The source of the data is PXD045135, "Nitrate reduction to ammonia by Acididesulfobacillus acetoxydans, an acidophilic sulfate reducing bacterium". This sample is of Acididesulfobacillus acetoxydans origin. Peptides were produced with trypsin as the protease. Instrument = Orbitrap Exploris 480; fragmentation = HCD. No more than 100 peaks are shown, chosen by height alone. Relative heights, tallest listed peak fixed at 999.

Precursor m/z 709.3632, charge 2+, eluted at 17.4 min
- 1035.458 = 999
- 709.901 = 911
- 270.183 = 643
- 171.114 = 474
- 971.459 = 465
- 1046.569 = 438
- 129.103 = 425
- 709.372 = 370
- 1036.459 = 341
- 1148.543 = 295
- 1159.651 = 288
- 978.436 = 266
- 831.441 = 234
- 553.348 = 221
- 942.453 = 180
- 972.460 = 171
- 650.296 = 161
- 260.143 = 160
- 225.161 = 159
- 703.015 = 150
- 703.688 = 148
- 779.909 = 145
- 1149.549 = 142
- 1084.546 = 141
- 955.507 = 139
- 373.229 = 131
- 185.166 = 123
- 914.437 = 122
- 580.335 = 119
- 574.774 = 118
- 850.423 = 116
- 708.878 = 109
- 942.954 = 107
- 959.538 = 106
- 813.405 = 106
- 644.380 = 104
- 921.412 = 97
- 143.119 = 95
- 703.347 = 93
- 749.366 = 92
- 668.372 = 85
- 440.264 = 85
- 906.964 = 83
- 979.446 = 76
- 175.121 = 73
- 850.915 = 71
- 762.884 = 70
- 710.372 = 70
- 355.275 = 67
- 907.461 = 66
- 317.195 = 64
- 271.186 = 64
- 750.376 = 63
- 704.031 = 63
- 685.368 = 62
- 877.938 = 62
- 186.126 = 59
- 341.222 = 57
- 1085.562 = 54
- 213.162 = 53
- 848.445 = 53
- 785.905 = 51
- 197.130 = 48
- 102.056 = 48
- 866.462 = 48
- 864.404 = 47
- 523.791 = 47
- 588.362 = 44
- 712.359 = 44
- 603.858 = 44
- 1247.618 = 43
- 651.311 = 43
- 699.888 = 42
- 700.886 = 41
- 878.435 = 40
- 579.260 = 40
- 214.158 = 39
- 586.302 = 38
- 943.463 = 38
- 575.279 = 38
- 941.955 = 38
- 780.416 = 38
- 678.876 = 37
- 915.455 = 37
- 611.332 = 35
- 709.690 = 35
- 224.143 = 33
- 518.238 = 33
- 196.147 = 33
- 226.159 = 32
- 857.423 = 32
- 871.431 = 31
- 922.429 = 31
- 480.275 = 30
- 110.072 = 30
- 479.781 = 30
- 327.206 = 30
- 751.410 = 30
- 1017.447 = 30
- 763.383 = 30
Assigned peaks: 175.121 = y1 | 317.195 = y3 | 579.260 = y5 | 650.296 = y6 | 749.366 = y7 | 921.412 = y9 | 978.436 = y10 | 1035.458 = y11 | 518.238 = y11^2+ | 1148.543 = y12 | 574.774 = y12^2+ | 1247.618 = y13 | 171.114 = b2 | 270.183 = b3 | 586.302 = y6-CH4SO | 685.368 = y7-CH4SO | 914.437 = y10-CH4SO | 971.459 = y11-CH4SO | 1017.447 = y11-H2O | 1084.546 = y12-CH4SO | 651.311 = y14-NH3^2+ | 143.119 = a2 | 327.206 = internal VIGG | 341.222 = internal AVIG | 271.186 = b3 isotope | 575.279 = y12^2+ isotope | 750.376 = y7 isotope | 972.460 = y11-CH4SO isotope | 979.446 = y10 isotope | 1036.459 = y11 isotope | 1149.549 = y12 isotope
Top hit: VAVIGGGDVAM[Oxidation]DAAR - very strong
Modifications: oxidation on M11
Error: +6.2 ppm
Matched intensity: 43%
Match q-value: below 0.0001
Protein match: Dihydroprymidine dehydrogenase domain II, 4Fe-4S cluster (DEACI_4127, A0A8S0WRH5)
Observed mass: 1416.712 Da
Further peaks fit a co-eluting peptide: MKISKYDLPAPR [z=2] - 260.143 = b2 | 373.229 = b3 | 440.264 = y4 | 553.348 = y5 | 668.372 = y6 | 831.441 = y7 | 959.538 = y8 | 1046.569 = y9 | 1159.651 = y10